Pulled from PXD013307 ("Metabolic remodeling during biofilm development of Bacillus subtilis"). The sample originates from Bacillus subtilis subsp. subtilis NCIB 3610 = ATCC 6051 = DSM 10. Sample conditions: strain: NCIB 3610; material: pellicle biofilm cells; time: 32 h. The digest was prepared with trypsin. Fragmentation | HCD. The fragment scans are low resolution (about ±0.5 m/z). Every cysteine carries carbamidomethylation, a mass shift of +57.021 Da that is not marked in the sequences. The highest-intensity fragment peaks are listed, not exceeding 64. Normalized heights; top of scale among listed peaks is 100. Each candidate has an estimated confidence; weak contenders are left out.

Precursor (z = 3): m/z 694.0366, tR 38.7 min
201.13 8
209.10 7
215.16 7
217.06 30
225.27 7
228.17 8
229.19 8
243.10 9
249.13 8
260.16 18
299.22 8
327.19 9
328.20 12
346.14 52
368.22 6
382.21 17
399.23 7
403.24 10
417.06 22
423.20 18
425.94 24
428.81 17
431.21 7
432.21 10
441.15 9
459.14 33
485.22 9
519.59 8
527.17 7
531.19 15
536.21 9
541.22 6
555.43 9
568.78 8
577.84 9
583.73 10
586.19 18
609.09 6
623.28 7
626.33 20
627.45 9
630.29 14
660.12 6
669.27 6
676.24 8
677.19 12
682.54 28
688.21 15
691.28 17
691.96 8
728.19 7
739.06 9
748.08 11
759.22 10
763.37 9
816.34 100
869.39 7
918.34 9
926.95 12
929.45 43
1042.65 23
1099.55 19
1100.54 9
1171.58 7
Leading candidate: KVDIVAHSMGGANTLYYIK (99%)
Formula: C94H150N24O27S
Calculated monoisotopic mass: 2079.0823 Da
Matched intensity: 33%
Neutral mass: 2079.088 Da
Order not fixed by the main ion series: K1-V2, I4-V5, G11-A12, N13-T14, I18-K19
Annotated peaks:
* 228.17 = b2
* 243.10 = y2-NH3
* 260.16 = y2
* 382.21 = b7^2
* 423.20 = y3
* 425.94 = b8^2
* 519.59 = b10^2
* 541.22 = y10-H2O^2
* 555.43 = b5
* 583.73 = b12^2
* 586.19 = y4
* 626.33 = b6
* 627.45 = b6 iso1
* 688.21 = p-H2O^3
* 691.28 = b14^2
* 739.06 = b15-H2O^2
* 748.08 = b15^2
* 763.37 = b7 or y14^2
* 869.39 = y16^2
* 926.95 = y17^2
* 1042.65 = y9
* 1099.55 = y10
* 1100.54 = y10 iso1